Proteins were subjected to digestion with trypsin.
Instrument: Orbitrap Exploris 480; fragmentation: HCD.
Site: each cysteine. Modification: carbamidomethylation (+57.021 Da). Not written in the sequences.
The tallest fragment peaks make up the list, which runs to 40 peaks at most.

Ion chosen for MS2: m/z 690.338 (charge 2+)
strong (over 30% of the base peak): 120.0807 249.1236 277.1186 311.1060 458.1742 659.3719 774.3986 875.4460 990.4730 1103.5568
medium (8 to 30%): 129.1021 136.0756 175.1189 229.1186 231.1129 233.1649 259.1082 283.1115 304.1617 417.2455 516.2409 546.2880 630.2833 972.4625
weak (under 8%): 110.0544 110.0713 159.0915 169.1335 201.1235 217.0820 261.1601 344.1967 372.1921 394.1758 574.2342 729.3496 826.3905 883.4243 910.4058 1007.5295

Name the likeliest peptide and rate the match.
EFIDTDLEIER, 99%

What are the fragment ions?
175.12 (y1), 304.16 (y2), 417.25 (y3), 546.29 (y4), 659.37 (y5), 774.40 (y6), 875.45 (y7), 990.47 (y8), 1103.56 (y9), 277.12 (b2), 972.46 (y8-18), 259.11 (b2-18), 372.19 (b3-18), 249.12 (a2), 201.12 (int. ID-28), 217.08 (int. DT), 229.12 (int. ID), 233.16 (int. FI-28), 261.16 (int. FI), 120.08 (imm. F)
Looks chimeric with: KFDEWFGYNGPVNPDER (3+), giving 516.24 (y4), 630.28 (y5), 729.35 (y6), 883.42 (y8), 910.41 (b7)